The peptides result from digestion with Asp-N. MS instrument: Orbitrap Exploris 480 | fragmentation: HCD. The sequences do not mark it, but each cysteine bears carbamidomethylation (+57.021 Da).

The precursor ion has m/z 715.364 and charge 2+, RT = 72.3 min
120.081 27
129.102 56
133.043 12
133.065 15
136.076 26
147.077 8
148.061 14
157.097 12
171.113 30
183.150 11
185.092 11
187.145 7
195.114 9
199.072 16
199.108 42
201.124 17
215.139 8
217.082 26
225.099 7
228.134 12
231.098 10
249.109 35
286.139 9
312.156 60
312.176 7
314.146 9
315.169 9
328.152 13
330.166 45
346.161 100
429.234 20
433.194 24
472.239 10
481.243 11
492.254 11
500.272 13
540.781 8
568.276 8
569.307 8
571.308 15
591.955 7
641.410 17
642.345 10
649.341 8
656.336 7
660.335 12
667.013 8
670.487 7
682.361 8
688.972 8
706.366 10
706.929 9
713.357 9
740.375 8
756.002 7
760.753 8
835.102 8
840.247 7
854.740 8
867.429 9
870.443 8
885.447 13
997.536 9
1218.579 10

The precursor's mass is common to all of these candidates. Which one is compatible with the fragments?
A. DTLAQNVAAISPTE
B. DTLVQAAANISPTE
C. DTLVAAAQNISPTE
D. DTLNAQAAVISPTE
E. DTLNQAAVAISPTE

C, sequence DTLVAAAQNISPTE.

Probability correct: 99%
Annotated peaks:
  346.161 y3
  312.156 b3-H2O
  330.166 b3
  199.108 int. PT
  249.109 y2
  171.113 int. VA
  217.082 b2
  433.194 y4
  429.234 b4
  201.124 int. IS
  199.072 b2-H2O
  571.308 b6
  148.061 y1
  500.272 b5
  328.152 y3-H2O
  228.134 int. NI
  157.097 int. SP-CO
  185.092 int. SP
  642.345 b7
  231.098 y2-H2O
  867.429 b9-NH3
  314.146 int. AQN
  286.139 int. SPT
  315.169 int. NIS
  997.536 b10
  215.139 int. TL
  187.145 int. TL-CO